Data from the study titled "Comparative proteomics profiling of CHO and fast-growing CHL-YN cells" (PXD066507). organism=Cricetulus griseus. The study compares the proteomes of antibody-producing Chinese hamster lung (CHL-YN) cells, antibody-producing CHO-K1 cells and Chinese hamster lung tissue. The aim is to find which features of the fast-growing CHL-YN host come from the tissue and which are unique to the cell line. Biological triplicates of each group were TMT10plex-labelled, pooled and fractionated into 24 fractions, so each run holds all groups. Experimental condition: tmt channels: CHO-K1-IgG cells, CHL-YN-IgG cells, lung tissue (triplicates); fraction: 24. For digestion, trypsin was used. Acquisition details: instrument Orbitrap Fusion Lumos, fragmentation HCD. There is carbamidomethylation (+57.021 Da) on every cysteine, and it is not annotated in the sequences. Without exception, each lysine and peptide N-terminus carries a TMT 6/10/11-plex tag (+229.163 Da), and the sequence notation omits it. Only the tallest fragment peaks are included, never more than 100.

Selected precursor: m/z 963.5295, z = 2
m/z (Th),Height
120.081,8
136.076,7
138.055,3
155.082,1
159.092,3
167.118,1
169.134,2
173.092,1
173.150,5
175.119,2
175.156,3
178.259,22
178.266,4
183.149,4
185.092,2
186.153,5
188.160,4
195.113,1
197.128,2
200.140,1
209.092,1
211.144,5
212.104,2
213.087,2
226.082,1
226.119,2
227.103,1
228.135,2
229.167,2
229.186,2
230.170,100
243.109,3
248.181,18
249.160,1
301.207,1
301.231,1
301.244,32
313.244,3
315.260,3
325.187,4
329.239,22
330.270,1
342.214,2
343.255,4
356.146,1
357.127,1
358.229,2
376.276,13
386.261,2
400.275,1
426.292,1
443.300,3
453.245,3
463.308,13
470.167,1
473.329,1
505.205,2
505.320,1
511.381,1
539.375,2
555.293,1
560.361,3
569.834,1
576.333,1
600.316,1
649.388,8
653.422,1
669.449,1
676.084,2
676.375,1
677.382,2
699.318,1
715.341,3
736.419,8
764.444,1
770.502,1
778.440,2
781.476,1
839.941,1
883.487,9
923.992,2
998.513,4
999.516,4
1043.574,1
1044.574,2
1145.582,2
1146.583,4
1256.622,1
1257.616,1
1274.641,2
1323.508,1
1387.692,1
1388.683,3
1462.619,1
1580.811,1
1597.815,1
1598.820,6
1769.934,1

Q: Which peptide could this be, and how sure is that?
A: VPLNQFDFSWSK
Estimated confidence: high, 99%

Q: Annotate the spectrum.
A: {"imm(F)": 120.081, "imm(W)": 159.092, "intact tag": 230.170, "a_1": 301.244, "int. PLN": 325.187, "b_1": 329.239, "y_1": 376.276, "b_2": 426.292, "int. PLNQ": 453.245, "y_2": 463.308, "int. NQFD": 505.205, "a_3": 511.381, "b_3": 539.375, "int. PLNQF": 600.316, "y_3": 649.388, "b_4": 653.422, "int. PLNQFD": 715.341, "y_4": 736.419, "b_5-NH3": 764.444, "b_5": 781.476, "y_5": 883.487, "y_6": 998.513, "y_6 iso1": 999.516, "b_7": 1043.574, "y_7": 1145.582, "y_8-NH3": 1256.622, "y_8-NH3 iso1": 1257.616, "y_9": 1387.692, "y_11": 1597.815}

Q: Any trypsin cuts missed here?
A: No missed sites.

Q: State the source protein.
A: ATP-dependent RNA helicase (Ddx18, A0A9J7JSD0), residues 533 to 544.